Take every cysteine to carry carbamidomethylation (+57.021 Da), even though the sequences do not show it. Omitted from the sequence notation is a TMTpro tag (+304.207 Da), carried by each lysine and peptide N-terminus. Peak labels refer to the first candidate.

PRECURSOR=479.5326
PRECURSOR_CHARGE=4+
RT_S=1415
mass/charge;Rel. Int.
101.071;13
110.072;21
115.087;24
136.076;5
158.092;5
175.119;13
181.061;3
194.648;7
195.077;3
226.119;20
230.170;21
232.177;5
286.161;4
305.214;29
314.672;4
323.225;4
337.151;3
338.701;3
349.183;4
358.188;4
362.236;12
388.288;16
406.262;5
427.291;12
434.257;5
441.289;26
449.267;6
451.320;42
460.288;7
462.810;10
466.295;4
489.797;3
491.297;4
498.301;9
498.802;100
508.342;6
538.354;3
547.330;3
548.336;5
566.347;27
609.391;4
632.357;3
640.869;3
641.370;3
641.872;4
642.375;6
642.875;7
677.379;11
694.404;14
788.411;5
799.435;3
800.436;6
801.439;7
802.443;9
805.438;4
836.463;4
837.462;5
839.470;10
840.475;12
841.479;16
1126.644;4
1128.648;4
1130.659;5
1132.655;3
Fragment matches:
mz,ion
451.320,y1
566.347,y2
694.404,y3
362.236,b1
449.267,b2
441.289,b3++
498.802,b4++
547.330,b5++
548.336,y2-H2O
677.379,y3-NH3
338.701,y3-H2O++
805.438,y4-NH3
489.797,b4-H2O++
101.071,immonium Q
305.214,intact tag
Peptide: GSKDPQQDK
Est. probability: 0.99
Mods: only the fixed ones
Formula: C64[13C]21H142N16[15N]6O26
Theoretical neutral mass: 1914.0992 Da
Precursor mass error: +1.1 ppm
Share of listed intensity explained: 46%
Backbone bonds with an ion: 8 of 8
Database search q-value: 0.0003
Residues the ladder does not order: none

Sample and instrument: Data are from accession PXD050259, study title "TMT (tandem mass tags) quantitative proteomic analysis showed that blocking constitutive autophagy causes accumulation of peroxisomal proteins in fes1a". The sample originates from Arabidopsis thaliana. Recorded for this sample: material: seedlings; medium: MS solid medium. Digest: trypsin. The peptide ions were fragmented by HCD; the mass spectrometer was Q Exactive HF.